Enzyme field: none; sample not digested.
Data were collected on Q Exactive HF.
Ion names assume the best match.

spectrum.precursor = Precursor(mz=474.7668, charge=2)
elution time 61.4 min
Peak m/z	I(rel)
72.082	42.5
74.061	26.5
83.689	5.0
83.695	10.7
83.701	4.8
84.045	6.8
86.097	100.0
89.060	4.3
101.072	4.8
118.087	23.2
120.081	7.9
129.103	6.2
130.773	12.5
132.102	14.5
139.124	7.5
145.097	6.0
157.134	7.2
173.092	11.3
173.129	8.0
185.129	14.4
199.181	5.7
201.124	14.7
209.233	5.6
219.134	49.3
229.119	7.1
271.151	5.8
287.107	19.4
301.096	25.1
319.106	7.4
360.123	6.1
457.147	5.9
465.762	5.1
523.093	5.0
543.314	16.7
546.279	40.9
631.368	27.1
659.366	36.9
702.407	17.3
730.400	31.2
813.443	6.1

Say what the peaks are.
{"72.082": "imm. V", "74.061": "imm. T", "84.045": "imm. Q-NH3", "86.097": "imm. L/I", "101.072": "imm. Q", "118.087": "y_1", "120.081": "imm. F", "145.097": "internal AT-CO", "157.134": "internal IA-CO", "173.092": "internal AT", "185.129": "internal IA", "201.124": "y_2-H2O", "219.134": "y_2", "271.151": "b_2", "465.762": "precursor-H2O²⁺", "546.279": "b_4", "631.368": "a_5", "659.366": "b_5", "702.407": "a_6", "730.400": "b_6", "813.443": "b_7-H2O"}

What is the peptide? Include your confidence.
NRFQIATV (prob. 0.98)

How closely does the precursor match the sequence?
Error in ppm: +0.2 (calculated m/z 474.7667).

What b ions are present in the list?
b2, b4, b5 and b6.